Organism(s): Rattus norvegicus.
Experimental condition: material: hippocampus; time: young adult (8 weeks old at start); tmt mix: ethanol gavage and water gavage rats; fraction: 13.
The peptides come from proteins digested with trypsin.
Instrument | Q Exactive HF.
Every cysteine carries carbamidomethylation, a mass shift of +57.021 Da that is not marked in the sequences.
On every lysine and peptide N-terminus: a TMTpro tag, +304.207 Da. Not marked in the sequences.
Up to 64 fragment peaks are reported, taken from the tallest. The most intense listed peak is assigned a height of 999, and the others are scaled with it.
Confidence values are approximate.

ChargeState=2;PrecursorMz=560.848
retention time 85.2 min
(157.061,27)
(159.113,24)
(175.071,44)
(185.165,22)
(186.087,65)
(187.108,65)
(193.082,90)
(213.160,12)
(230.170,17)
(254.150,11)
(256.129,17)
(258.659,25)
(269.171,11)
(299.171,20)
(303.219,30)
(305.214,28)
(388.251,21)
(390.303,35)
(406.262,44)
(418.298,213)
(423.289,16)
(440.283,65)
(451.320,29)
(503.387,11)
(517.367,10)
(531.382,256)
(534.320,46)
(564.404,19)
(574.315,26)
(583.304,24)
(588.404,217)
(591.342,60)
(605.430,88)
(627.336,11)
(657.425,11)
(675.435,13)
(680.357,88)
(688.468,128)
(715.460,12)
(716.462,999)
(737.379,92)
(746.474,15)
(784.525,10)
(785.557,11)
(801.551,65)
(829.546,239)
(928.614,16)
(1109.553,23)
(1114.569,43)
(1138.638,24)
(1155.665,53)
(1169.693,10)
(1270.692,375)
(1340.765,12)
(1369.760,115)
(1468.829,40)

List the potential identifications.
1. LIGQIVSS [secure, 98%]

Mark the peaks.
159.113: VS-CO internal, 175.071: y2-H2O, 185.165: IV-CO internal, 186.087: GQ internal, 187.108: VS internal, 193.082: y2, 213.160: IV internal, 299.171: IGQ internal, 305.214: tag ion, 390.303: a1, 418.298: b1, 503.387: a2, 531.382: b2, 588.404: b3, 688.468: a4, 716.462: b4, 801.551: a5, 829.546: b5, 928.614: b6

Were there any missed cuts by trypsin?
None present.